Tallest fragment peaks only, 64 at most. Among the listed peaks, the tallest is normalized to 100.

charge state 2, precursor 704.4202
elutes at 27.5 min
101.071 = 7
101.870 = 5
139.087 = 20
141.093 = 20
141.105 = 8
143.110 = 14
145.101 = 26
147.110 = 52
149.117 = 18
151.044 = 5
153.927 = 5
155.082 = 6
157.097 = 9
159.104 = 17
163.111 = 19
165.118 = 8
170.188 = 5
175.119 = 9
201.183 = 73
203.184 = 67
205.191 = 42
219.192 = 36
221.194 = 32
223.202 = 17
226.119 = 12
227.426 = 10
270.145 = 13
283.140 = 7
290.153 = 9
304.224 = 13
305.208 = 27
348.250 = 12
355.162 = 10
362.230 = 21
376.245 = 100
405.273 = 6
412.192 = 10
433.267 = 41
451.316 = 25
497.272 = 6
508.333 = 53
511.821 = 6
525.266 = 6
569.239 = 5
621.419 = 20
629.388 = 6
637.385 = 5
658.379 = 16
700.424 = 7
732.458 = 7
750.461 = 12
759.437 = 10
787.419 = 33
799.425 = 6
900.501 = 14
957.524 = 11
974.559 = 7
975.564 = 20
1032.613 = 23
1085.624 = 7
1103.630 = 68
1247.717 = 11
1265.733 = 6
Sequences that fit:
1) [+304.2054]-AGPQELGK[+304.2054] (99%)
Mods: an iTRAQ 8-plex tag on the N-terminus and an iTRAQ 8-plex tag on K8
Elemental formula: C48[13C]14H106N16[15N]2O18
Calculated monoisotopic mass: 1406.8343 Da
Mass error: -6.0 ppm
Explained intensity: 35%
Measured neutral mass: 1406.826 Da
Peaks accounted for:
m/z 451.316: y1 +K[+304.2054]
m/z 508.333: y2 +G
m/z 621.419: y3 +L
m/z 750.461: y4 +E
m/z 975.564: y6 +PQ
m/z 376.245: b1 +[+304.2054]-A
m/z 433.267: b2 +G
m/z 658.379: b4 +PQ
m/z 787.419: b5 +E
m/z 900.501: b6 +L
m/z 957.524: b7 +G
m/z 732.458: y4-H2O
m/z 348.250: a1
m/z 405.273: a2
m/z 283.140: internal GPQ
m/z 525.266: internal PQELG
m/z 101.071: imm(Q)
m/z 305.208: intact tag

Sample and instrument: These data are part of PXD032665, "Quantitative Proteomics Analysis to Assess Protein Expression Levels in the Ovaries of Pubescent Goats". organism=Capra hircus. The sample: strain: Anhui white goat; material: ovary; itraq mix: prepubertal and pubertal ovaries. The protein sample was treated with trypsin for digestion. Data were collected on Q Exactive HF.